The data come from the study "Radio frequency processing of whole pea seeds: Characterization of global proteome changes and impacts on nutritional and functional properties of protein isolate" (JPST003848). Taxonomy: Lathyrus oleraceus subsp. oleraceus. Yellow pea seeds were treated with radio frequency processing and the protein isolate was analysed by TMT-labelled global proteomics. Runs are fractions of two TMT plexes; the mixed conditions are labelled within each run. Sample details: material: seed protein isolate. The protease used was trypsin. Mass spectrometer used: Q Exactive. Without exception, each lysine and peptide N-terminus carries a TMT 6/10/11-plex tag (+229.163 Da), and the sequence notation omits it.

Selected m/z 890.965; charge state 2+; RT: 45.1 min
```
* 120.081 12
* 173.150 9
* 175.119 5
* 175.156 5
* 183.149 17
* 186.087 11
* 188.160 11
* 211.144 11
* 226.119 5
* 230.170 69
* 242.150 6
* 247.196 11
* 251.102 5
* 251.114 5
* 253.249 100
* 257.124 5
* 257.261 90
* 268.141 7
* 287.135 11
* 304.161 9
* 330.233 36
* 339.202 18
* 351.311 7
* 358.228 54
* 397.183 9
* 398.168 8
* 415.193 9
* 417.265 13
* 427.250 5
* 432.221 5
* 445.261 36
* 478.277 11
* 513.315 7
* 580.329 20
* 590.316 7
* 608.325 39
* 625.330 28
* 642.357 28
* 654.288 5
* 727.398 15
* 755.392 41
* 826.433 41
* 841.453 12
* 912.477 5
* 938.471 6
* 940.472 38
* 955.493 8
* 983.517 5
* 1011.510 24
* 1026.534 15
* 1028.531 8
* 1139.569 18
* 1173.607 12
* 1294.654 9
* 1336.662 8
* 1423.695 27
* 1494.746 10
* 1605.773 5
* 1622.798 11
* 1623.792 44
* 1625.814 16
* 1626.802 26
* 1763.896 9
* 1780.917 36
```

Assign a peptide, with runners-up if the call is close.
{"QSYFANAQPLQRE": "99%"}

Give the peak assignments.
  120.081 Imm-F
  183.149 int(PL-28)
  186.087 int(AN)
  211.144 int(PL)
  226.119 int(QP)
  230.170 tag ion
  242.150 int(LQ)
  251.102 int(SY)
  257.124 int(ANA)
  287.135 y2-17
  304.161 y2
  330.233 a1
  339.202 int(QPL)
  358.228 b1
  398.168 int(SYF)
  415.193 y3-17
  417.265 a2
  427.250 b2-18
  432.221 y3
  445.261 b2
  580.329 a3
  590.316 b3-18
  608.325 b3
  625.330 y5-17
  642.357 y5
  727.398 a4
  755.392 b4
  826.433 b5
  841.453 y7
  912.477 a6
  938.471 y8-17
  940.472 b6
  955.493 y8
  983.517 a7
  1011.510 b7
  1026.534 y9
  1139.569 b8
  1173.607 y10
  1336.662 y11
  1423.695 y12
  1780.917 precursor